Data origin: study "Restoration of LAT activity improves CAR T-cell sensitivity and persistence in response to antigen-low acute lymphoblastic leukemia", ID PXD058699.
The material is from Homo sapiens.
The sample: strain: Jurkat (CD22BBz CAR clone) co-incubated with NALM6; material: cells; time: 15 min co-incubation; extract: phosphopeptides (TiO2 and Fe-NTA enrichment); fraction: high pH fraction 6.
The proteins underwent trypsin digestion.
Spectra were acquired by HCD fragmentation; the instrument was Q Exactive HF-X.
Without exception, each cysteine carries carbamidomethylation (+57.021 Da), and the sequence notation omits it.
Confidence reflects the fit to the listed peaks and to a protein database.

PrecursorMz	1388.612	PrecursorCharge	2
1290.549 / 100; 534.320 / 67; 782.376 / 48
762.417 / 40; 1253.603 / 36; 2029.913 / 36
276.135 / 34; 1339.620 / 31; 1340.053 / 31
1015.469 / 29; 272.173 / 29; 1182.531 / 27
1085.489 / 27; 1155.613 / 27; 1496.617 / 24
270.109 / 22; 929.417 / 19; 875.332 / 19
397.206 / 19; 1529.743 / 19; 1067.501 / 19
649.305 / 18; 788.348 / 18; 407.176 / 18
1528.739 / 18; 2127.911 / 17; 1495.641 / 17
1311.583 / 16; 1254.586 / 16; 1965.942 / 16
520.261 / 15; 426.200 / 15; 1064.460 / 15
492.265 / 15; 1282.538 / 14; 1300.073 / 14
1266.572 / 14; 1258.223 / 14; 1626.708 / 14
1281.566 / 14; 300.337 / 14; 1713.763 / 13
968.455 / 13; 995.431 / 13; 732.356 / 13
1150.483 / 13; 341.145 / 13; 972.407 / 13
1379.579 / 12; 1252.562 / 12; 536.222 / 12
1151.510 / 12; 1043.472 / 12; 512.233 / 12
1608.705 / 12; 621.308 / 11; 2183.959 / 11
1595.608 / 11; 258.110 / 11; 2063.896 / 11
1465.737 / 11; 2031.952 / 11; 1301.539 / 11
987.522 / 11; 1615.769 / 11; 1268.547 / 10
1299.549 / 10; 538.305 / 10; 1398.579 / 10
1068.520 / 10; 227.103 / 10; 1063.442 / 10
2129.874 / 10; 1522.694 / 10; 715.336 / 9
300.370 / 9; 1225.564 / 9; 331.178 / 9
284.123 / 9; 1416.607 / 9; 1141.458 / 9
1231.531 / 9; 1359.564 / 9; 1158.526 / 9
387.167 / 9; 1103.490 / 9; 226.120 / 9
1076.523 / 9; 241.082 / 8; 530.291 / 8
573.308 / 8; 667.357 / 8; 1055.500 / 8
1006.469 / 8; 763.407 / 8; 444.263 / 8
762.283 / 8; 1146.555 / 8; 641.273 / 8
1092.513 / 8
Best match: GAFMLEPEGMSPM[Oxidation]EPAGVS[Phospho]PMPGTQK[Label:2H(4)], probability 0.90
Matched intensity: 39% | Cleavages seen: 11 of 25 | Protein: Condensin-2 complex subunit H2 (NCAPH2, Q6IBW4) | Protein positions: 190-215 | Protein's organism: Homo sapiens
Explained peaks: {"226.120": "int PAG", "276.135": "b3", "284.123": "int PEG", "407.176": "b4", "492.265": "a5", "520.261": "b5", "534.320": "y5", "621.308": "a6", "649.305": "b6", "762.417": "y7", "929.417": "y8", "987.522": "y10-H3PO4", "1015.469": "y20-H3PO4 2+", "1063.442": "b10", "1064.460": "y20 2+", "1067.501": "y10-H2O", "1085.489": "y10", "1150.483": "b11", "1155.613": "y12-H3PO4", "1253.603": "y12", "1339.620": "parent-H3PO4 2+", "1379.579": "parent-H2O 2+", "1528.739": "y15-H3PO4", "1529.743": "y15-H3PO4 isotope", "1608.705": "y15-H2O", "1615.769": "y16-H3PO4", "1626.708": "y15", "1713.763": "y16", "2029.913": "y20-H3PO4", "2127.911": "y20"}